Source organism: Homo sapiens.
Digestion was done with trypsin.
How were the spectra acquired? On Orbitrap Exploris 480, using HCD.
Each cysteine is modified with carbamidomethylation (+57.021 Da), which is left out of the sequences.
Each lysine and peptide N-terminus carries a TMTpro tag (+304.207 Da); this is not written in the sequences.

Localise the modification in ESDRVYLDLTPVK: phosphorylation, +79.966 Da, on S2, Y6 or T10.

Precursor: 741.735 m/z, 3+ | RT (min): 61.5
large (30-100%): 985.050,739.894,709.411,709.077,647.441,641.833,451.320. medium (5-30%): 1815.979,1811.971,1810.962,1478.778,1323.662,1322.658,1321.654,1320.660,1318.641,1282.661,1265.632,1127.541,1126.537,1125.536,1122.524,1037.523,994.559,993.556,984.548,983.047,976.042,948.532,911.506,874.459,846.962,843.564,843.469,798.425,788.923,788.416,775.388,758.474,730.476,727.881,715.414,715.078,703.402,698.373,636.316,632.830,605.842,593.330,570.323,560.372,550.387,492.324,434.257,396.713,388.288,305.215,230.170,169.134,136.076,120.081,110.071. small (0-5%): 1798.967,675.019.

Localized to T10: ESDRVYLDLT[Phospho]PVK. The signal assigned to b8(2+) at 641.833, b9(2+) at 698.373 and b8 at 1282.661 is compatible with T10 and not with Y6. The ion evidence from b3 at 636.316, b8(2+) at 641.833 and b8 at 1282.661 matches a modified T10 and not a modification on S2.

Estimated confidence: secure, 99%
Ions assigned: Y immonium (136.08) | tag ion (305.22) | b4(2+) (396.71) | b1 (434.26) | y1 (451.32) | y2 (550.39) | b8-H2O(2+) (632.83) | b3 (636.32) | b8(2+) (641.83) | y3 (647.44) | b9(2+) (698.37) | precursor-H3PO4(3+) (709.08) | precursor-H3PO4(3+) iso1 (709.41) | y4-H3PO4 (730.48) | b10-H3PO4(2+) (739.89) | b4-NH3 (775.39) | b11-H3PO4(2+) (788.42) | b11-H3PO4(2+) iso1 (788.92) | y5-H3PO4 (843.56) | b5-NH3 (874.46) | b6-NH3 (1037.52) | b8-NH3 (1265.63) | b8 (1282.66) | b10-H3PO4 (1478.78)